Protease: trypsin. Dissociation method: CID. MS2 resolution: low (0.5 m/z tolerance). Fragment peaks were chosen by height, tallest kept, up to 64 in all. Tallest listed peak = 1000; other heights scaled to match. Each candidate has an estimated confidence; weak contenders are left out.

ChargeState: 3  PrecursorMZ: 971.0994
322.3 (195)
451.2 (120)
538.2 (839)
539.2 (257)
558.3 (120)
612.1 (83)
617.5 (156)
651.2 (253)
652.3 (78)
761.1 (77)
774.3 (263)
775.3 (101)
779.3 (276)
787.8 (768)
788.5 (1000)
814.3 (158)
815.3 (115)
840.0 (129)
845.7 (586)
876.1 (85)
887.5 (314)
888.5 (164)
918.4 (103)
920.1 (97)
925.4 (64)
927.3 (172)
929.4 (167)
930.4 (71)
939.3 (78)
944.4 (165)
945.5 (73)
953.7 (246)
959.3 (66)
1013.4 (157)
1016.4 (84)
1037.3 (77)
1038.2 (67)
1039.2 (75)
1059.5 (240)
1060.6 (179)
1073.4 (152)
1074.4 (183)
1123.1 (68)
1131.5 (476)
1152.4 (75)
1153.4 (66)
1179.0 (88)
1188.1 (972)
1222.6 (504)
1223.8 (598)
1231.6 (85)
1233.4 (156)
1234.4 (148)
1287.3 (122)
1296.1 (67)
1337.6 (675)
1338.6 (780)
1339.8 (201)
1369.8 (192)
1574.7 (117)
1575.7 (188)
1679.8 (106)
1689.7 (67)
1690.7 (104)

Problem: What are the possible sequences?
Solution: (tmt)-TVQSELGDYDPDEC(cam)GSDYISEFR (high, 99%)

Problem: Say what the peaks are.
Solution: y2+ at 322.3, y3+ at 451.2, y4+ at 538.2, y4+ M+1 at 539.2, b3+ at 558.3, y10++ at 617.5, y5+ at 651.2, y5+ M+1 at 652.3, b5+ at 774.3, y13-NH3++ or y13-H2O++ at 779.3, y13++ at 787.8, y6+ at 814.3, b13++ at 840.0, y14++ at 845.7, b6+ at 887.5, b6+ M+1 at 888.5, y15-NH3++ or y15-H2O++ at 918.4, b14++ at 920.1, y15++ at 927.3, y7+ at 929.4, y7+ M+1 at 930.4, b15-H2O++ at 939.3, b7+ at 944.4, b7+ M+1 at 945.5, y17++ at 1013.4, y8+ at 1016.4, b8+ at 1059.5, b8+ M+1 at 1060.6, y9+ at 1073.4, b19-H2O++ or b19-NH3++ at 1179.0, b9+ at 1222.6, y10+ at 1233.4, y10+ M+1 at 1234.4, b10+ at 1337.6, y13+ at 1574.7, y14+ at 1689.7

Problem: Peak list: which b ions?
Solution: b3, b5, b6, b7, b8, b9, b10, b13 and b14.

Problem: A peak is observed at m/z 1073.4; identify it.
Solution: The m/z 1073.4 peak is y9+, meaning the last 9 residues (GSDYISEFR), charge 1+.

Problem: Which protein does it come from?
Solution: Band 4.1-like protein 3 (EPB41L3, Q9Y2J2), residues 232 to 254.

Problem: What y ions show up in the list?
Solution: y2, y3, y4, y5, y6, y7, y8, y9, y10, y13, y14, y15 and y17.